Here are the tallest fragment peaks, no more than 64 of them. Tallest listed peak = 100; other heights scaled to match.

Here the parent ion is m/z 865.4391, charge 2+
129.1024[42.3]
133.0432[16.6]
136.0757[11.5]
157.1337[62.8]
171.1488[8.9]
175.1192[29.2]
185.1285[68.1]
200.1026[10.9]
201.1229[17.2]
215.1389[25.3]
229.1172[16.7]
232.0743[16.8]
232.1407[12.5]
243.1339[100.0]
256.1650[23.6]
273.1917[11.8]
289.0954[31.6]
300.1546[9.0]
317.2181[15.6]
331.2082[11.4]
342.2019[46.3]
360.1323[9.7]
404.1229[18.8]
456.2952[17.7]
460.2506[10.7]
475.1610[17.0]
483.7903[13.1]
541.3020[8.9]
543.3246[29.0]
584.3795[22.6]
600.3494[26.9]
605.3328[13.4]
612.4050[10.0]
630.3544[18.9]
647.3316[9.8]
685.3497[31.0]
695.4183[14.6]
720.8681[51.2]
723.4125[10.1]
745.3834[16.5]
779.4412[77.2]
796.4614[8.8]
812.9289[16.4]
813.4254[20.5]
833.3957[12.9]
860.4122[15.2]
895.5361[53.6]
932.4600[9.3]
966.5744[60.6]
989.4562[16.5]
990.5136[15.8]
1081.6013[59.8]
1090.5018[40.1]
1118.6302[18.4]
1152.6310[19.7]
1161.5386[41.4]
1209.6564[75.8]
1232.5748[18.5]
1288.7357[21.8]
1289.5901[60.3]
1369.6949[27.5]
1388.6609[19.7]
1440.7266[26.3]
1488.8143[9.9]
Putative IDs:
1. IEVVGAATEDDAVEVGR, firm, 99%
Modified residues: none
Calculated mass: 1728.8530 Da
Precursor error: +6.1 ppm
Share of listed intensity explained: 31%
Observed mass: 1728.864 Da
Stretches of unproven order: I1-E2, A12-V13
Ions assigned:
y1 +R: 175.1192
y2 +G: 232.1407
y3 +V: 331.2082
y4 +E: 460.2506
y6 +AV: 630.3544
y7 +D: 745.3834
y8 +D: 860.4122
y9 +E: 989.4562
y10 +T: 1090.5018
y11 +A: 1161.5386
y12 +A: 1232.5748
y13 +G: 1289.5901
y14 +V: 1388.6609
b2 +IE: 243.1339
b3 +V: 342.2019
a2: 215.1389
int. GAA: 200.1026
int. VVG: 256.1650
int. AVE: 300.1546

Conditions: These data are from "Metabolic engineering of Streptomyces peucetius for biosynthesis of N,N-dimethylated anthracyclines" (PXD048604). This sample is of Streptomyces peucetius subsp. caesius origin. Cleaved with trypsin. Acquisition: HCD on Q Exactive HF.